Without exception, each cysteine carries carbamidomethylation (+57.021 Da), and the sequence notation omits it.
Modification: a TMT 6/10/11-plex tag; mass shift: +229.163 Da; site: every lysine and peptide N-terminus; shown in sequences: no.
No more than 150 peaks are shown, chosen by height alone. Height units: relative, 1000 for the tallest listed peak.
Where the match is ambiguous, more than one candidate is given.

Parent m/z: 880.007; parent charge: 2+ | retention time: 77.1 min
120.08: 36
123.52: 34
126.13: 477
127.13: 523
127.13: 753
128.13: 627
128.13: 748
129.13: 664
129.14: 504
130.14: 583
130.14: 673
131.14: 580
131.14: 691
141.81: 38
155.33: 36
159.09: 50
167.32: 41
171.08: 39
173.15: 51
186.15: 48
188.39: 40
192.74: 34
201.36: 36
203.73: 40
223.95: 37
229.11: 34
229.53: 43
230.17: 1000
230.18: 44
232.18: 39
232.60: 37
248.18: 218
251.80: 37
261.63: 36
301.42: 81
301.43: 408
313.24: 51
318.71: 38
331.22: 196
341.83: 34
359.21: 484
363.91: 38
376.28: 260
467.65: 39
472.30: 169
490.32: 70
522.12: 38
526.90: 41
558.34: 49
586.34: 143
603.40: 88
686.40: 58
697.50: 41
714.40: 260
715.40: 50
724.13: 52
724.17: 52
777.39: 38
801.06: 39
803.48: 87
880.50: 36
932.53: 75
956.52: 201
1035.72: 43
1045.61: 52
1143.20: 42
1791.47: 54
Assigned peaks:
126.13 reporter ion
127.13 reporter ion
127.13 reporter ion
128.13 reporter ion
128.13 reporter ion
129.13 reporter ion
129.14 reporter ion
130.14 reporter ion
130.14 reporter ion
131.14 reporter ion
131.14 reporter ion
230.17 cleaved tag
331.22 a1
359.21 b1
376.28 y1
472.30 b2
490.32 y2
558.34 a3
586.34 b3
603.40 y3
686.40 a4
714.40 b4
715.40 b4 iso1
803.48 y5
932.53 y6
956.52 b6
1045.61 y7
Best match: ELNQIEAELNK [0.99]
Theoretical neutral mass: 1757.9929 Da | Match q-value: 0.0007 | Protein: Nucleoporin NUP188 (Nup188, Q6ZQH8) | Location: 28-38 | Organism: Mus musculus

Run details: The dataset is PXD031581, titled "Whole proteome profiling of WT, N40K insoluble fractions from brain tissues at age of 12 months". Sample organism: Mus musculus. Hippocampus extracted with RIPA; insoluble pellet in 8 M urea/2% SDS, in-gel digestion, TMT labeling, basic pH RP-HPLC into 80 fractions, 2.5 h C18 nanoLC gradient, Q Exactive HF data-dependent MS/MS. Digest: trypsin. Fragmentation: HCD; instrument: Q Exactive HF.